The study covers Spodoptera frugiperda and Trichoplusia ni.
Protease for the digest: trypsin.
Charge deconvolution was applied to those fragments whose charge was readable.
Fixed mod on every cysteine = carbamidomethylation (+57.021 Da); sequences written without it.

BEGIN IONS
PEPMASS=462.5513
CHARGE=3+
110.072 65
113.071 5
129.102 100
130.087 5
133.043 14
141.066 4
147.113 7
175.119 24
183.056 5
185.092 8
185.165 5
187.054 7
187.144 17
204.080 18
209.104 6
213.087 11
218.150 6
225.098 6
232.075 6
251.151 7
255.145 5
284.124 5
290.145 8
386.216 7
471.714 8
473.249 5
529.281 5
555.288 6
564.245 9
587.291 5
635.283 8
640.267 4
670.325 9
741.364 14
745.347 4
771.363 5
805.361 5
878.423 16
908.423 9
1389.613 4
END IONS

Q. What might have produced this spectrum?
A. CAVLHAM(ox)NSGGPR (99%)

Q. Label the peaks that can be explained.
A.
Imm-H: 110.07
a1: 133.04
y1: 175.12
a2: 204.08
b2: 232.08
y2-NH3: 255.15
y4: 386.22
y9(2+): 471.71
y5: 473.25
y6: 587.29
y7-CH4SO: 670.33
y8-CH4SO: 741.36
y8: 805.36
y9-CH4SO: 878.42

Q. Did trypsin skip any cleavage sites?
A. No.

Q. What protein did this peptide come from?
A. Protein virilizer isoform X1 (LOC118272860, A0A9R0DM66, Spodoptera frugiperda), residues 1508 to 1520; the same sequence is also encoded elsewhere (other genes: 1).

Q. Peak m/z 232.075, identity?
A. The annotation at m/z 232.075 is b2, which stands for the first 2 residues (CA), charge 1+.

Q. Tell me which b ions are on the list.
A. b2.